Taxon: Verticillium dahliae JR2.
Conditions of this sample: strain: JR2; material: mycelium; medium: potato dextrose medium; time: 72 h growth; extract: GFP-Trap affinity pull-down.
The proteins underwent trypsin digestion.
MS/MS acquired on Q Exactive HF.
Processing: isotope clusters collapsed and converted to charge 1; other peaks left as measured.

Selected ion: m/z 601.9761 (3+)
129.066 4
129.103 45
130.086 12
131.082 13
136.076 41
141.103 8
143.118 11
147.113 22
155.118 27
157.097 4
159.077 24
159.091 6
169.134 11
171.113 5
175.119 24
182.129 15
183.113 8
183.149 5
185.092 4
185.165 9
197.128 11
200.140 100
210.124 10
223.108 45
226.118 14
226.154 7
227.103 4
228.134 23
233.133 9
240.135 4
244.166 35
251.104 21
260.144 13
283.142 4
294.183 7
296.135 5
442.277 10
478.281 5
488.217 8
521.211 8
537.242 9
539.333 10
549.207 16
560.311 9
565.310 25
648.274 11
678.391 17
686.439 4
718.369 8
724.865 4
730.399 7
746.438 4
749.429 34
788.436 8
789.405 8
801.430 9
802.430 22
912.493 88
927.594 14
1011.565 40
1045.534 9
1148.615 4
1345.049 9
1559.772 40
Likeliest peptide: (cam)-AVQGENHVYALSGFVR (confidence 0.85)
Calculated mass: 1802.9064 Da
Bond coverage: 11 of 15
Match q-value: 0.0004
Source protein: 40S ribosomal protein S21 (BJF96_g9534, A0A2J8BQT4)
Precursor neutral mass: 1802.906 Da
Fragment matches:
- 129.066: b1
- 136.076: immonium Y
- 175.119: y1
- 200.140: a2
- 210.124: b2-H2O
- 228.134: b2
- 478.281: y4
- 565.310: y5
- 678.391: y6
- 724.865: y13++
- 749.429: y7
- 912.493: y8
- 1011.565: y9
- 1148.615: y10
- 1559.772: y14-NH3